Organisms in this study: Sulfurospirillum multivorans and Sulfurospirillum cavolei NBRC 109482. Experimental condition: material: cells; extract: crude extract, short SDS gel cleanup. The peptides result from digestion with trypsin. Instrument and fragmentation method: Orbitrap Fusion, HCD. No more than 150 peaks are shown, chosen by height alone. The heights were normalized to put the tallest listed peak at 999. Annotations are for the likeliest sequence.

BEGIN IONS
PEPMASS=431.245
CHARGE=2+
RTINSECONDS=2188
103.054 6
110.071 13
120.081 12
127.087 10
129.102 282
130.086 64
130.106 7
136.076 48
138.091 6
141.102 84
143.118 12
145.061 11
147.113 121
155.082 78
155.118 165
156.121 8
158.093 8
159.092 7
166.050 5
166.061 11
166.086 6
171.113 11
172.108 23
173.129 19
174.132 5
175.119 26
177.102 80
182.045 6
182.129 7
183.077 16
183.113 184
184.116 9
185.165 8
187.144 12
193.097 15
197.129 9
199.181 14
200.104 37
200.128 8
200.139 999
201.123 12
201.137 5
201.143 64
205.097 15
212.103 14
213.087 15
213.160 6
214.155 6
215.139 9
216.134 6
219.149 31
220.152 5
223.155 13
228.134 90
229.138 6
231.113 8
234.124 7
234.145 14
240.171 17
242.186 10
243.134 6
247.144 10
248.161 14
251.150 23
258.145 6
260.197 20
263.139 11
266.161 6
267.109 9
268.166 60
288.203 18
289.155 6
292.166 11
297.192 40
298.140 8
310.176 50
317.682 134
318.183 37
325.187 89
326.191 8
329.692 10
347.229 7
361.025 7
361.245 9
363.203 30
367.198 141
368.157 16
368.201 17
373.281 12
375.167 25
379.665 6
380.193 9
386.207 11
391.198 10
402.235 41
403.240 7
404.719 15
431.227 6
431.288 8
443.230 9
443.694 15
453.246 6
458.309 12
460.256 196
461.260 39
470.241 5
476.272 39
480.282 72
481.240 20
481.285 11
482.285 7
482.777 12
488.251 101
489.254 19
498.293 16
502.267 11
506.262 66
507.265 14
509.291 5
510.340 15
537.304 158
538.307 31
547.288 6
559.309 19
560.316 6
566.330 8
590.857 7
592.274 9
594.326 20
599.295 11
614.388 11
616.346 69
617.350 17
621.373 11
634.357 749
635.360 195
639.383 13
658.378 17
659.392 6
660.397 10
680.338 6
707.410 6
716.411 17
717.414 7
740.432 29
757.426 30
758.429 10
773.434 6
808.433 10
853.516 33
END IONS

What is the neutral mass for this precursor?
Neutral mass: 860.475 Da; formula: (m/z − 1.00728) × 2.

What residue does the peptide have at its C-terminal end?
K, that is, lysine.

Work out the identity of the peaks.
147.11 y1 +K, 310.18 y2 +Y, 367.20 y3 +G, 480.28 y4 +L, 537.30 y5 +G, 634.36 y6 +P, 317.68 y6^2, 228.13 b2 +NI, 325.19 b3 +P, 129.10 y1-H2O, 130.09 y1-NH3, 292.17 y2-H2O, 200.14 a2, 297.19 a3, 127.09 internal PG-CO, 143.12 internal GL-CO, 155.08 internal PG, 171.11 internal GL, 268.17 internal IPG, 391.20 internal GLGY, 488.25 internal PGLGY, 136.08 immonium Y, 130.11 y1-H2O iso1, 201.14 a2 iso1, 229.14 b2 iso1, 318.18 y6^2 iso1, 326.19 b3 iso1, 368.20 y3 iso1, 481.29 y4 iso1, 482.29 y4 iso2, 489.25 internal PGLGY iso1, 538.31 y5 iso1, 635.36 y6 iso1

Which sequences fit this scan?
NIPGLGYK (confidence 99%)
Probably co-isolated: LKAQLTEHILK [z=3] - 242.19 b2, 260.20 y2, 373.28 y3, 510.34 y4, 639.38 y5, 740.43 y6, 853.52 y7